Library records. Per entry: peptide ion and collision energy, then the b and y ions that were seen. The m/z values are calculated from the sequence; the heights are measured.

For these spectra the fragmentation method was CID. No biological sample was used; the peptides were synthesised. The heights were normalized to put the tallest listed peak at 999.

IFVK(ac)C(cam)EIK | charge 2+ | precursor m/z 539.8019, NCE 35
260.197 <70> "y2"
261.160 <330> "b2"
360.228 <60> "b3"
389.239 <10> "y3"
409.726 <220> "y6^2"
410.207 <30> "b6^2"
483.260 <150> "y7^2"
530.334 <100> "b4"
549.270 <150> "y4"
690.364 <10> "b5"
719.376 <360> "y5"
818.444 <999> "y6"
819.407 <300> "b6"
932.491 <160> "b7"
965.512 <80> "y7"

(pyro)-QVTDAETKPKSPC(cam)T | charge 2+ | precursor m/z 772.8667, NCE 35
280.096 <40> "y2"
312.155 <40> "b3"
377.149 <330> "y3"
409.215 <110> "y7^2"
427.182 <350> "b4"
428.706 <10> "b8^2"
459.739 <30> "y8^2"
464.181 <150> "y4"
498.219 <270> "b5"
524.261 <20> "y9^2"
559.779 <430> "y10^2"
584.796 <10> "b11^2"
592.276 <40> "y5"
617.293 <80> "y11^2"
627.262 <190> "b6"
633.322 <20> "b12^2"
667.816 <110> "y12^2"
689.329 <999> "y6"
713.338 <90> "b13^2"
728.310 <220> "b7"
817.424 <240> "y7"
856.405 <20> "b8"
918.471 <450> "y8"
953.457 <20> "b9"
1047.514 <150> "y9"
1081.552 <240> "b10"
1118.551 <40> "y10"
1168.584 <270> "b11"
1233.578 <10> "y11"

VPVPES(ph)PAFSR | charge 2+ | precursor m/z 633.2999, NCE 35
197.128 <140> "b2"
262.151 <70> "y2"
296.197 <350> "b3"
409.219 <60> "y3"
437.179 <170> "y7^2"
480.257 <10> "y4"
485.705 <889> "y8^2"
522.292 <60> "b5"
535.239 <470> "y9^2"
577.309 <739> "y5"
583.766 <150> "y10^2"
689.291 <60> "b6"
744.308 <50> "y6"
857.380 <40> "b8"
873.350 <190> "y7"
970.403 <999> "y8"
1004.449 <40> "b9"
1069.471 <80> "y9"

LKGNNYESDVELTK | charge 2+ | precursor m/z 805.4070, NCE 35
242.186 <20> "b2"
248.160 <50> "y2"
299.208 <20> "b3"
361.245 <100> "y3"
413.251 <60> "b4"
490.287 <160> "y4"
511.233 <20> "b9^2"
527.294 <50> "b5"
542.264 <10> "y9^2"
560.767 <30> "b10^2"
589.356 <240> "y5"
625.288 <20> "b11^2"
656.307 <20> "y11^2"
681.830 <10> "b12^2"
690.357 <140> "b6"
704.383 <70> "y6"
732.354 <30> "b13^2"
748.865 <999> "y13^2"
791.415 <250> "y7"
819.400 <80> "b7"
906.432 <30> "b8"
920.457 <310> "y8"
1021.458 <110> "b9"
1083.520 <250> "y9"
1120.527 <110> "b10"
1197.563 <140> "y10"
1249.570 <110> "b11"
1362.654 <90> "b12"
1463.701 <40> "b13"

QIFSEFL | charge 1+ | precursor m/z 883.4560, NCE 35
279.170 <30> "y2"
389.218 <150> "b3"
408.213 <20> "y3"
476.250 <60> "b4"
495.245 <40> "y4"
605.293 <669> "b5"
642.313 <350> "y5"
752.361 <999> "b6"
755.397 <30> "y6"

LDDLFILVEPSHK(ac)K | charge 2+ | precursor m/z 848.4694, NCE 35
317.218 <70> "y2"
344.145 <110> "b3"
454.277 <170> "y3"
457.229 <70> "b4"
490.282 <20> "y8^2"
541.309 <50> "y4"
546.824 <20> "y9^2"
604.298 <250> "b5"
620.358 <100> "y10^2"
638.362 <829> "y5"
676.900 <90> "y11^2"
717.382 <340> "b6"
734.414 <190> "y12^2"
767.405 <799> "y6"
791.927 <30> "y13^2"
830.466 <290> "b7"
866.473 <669> "y7"
929.534 <150> "b8"
979.557 <999> "y8"
1058.577 <180> "b9"
1092.641 <539> "y9"
1239.710 <230> "y10"
1379.721 <60> "b12"
1549.826 <110> "b13"

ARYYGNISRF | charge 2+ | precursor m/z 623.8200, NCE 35
228.146 <200> "b2"
391.209 <67> "b3"
409.219 <200> "y3"
522.303 <133> "y4"
541.281 <999> "b9^2"
554.272 <133> "b4"
588.301 <133> "y9^2"
611.294 <67> "b5"
636.346 <67> "y5"
693.368 <400> "y6"
725.337 <266> "b6"
838.421 <466> "b7"
856.431 <533> "y7"
925.453 <200> "b8"
1019.495 <733> "y8"

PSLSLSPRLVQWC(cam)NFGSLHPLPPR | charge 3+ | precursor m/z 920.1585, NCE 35
369.224 <202> "y3"
385.208 <48> "b4"
415.256 <48> "y7^2"
419.743 <36> "b8^2"
458.772 <48> "y8^2"
476.285 <36> "b9^2"
482.309 <48> "y4"
487.283 <59> "y9^2"
498.292 <71> "b5"
525.819 <59> "b10^2"
560.817 <59> "y10^2"
579.361 <880> "y5"
585.324 <59> "b6"
589.848 <83> "b11^2"
617.838 <83> "y11^2"
682.377 <143> "b7"
697.854 <71> "y12^2"
716.420 <357> "y6"
762.903 <59> "b13^2"
790.893 <262> "y13^2"
819.925 <309> "b14^2"
829.504 <202> "y7"
838.478 <190> "b8"
854.922 <238> "y14^2"
893.459 <595> "b15^2"
904.457 <107> "y15^2"
951.562 <59> "b9"
960.999 <59> "y16^2"
965.486 <71> "b17^2"
973.558 <274> "y9"
1022.028 <119> "b18^2"
1039.049 <95> "y17^2"
1050.631 <143> "b10"
1087.576 <476> "y18^2"
1090.557 <999> "b19^2"
1120.626 <107> "y10"
1131.092 <190> "y19^2"
1139.083 <166> "b20^2"
1178.689 <143> "b11"
1187.634 <202> "y20^2"
1195.625 <939> "b21^2"
1231.150 <321> "y21^2"
1234.669 <95> "y11"
1244.152 <71> "b22^2"
1287.692 <309> "y22^2"
1292.678 <83> "b23^2"
1331.208 <71> "y23^2"
1364.769 <95> "b12"
1394.700 <83> "y12"
1580.779 <48> "y13"
1638.842 <24> "b14"

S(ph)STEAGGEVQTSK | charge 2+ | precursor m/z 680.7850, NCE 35
234.145 <50> "y2"
255.038 <30> "b2"
335.193 <180> "y3"
356.085 <40> "b3"
438.725 <20> "y9^2"
463.251 <250> "y4"
485.128 <80> "b4"
553.770 <160> "y11^2"
556.165 <150> "b5"
562.320 <280> "y5"
613.187 <20> "b6"
670.208 <10> "b7"
691.362 <90> "y6"
748.384 <260> "y7"
799.251 <70> "b8"
805.405 <999> "y8"
876.442 <649> "y9"
898.319 <80> "b9"
1005.485 <150> "y10"
1026.378 <100> "b10"
1106.532 <30> "y11"
1127.425 <40> "b11"
1214.457 <20> "b12"